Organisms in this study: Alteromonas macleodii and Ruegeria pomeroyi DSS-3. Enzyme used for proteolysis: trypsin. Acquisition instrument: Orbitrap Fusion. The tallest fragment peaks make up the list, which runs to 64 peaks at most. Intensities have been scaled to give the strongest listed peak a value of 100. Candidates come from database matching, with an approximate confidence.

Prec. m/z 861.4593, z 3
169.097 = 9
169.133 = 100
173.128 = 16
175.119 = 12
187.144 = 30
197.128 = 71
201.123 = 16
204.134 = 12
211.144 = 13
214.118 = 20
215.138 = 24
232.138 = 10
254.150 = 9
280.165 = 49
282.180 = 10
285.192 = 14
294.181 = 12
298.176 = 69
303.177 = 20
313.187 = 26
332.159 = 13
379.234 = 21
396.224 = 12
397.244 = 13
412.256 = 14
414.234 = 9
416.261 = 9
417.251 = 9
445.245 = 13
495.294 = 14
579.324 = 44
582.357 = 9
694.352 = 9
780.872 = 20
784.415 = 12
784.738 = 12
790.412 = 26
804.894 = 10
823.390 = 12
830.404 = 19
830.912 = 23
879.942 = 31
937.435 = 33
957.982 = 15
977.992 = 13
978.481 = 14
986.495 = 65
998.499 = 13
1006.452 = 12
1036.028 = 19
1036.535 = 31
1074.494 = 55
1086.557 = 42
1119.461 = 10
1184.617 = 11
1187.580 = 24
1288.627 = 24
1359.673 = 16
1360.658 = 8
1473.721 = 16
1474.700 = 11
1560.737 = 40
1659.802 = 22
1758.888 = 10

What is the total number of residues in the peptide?
Residues: 25.

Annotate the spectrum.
[(173.128, "int. VT-CO"), (175.119, "y(1)+"), (187.144, "a(2)+"), (197.128, "b(2)-H2O+"), (201.123, "int. VT"), (214.118, "int. VGG"), (215.138, "b(2)+"), (232.138, "y(2)+"), (280.165, "int. TPV-H2O"), (294.181, "b(3)-H2O+"), (298.176, "int. TPV"), (303.177, "y(3)+"), (313.187, "int. VGGV"), (397.244, "int. PVTV"), (416.261, "y(4)+"), (579.324, "y(5)+"), (694.352, "y(6)+"), (780.872, "y(14)++"), (823.390, "y(7)+"), (830.404, "y(15)++"), (830.912, "y(15)++ M+1"), (879.942, "y(16)++"), (937.435, "y(8)+"), (957.982, "y(18)++"), (977.992, "y(19)-NH3++"), (986.495, "y(19)++"), (1036.028, "y(20)++"), (1036.535, "y(20)++ M+1"), (1074.494, "y(9)+"), (1086.557, "y(21)++"), (1184.617, "y(23)++"), (1187.580, "y(10)+"), (1288.627, "y(11)+"), (1359.673, "y(12)+"), (1473.721, "y(13)+"), (1560.737, "y(14)+"), (1659.802, "y(15)+"), (1758.888, "y(16)+")]

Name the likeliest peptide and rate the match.
LTPVTVGGVVVSNATLHNEDYIAGR
Estimated probability: 0.99
Other possibilities: none

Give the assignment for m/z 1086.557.
What appears at m/z 1086.557 is y(21)++, namely the last 21 residues (TVGGVVVSNATLHNEDYIAGR), charge 2+.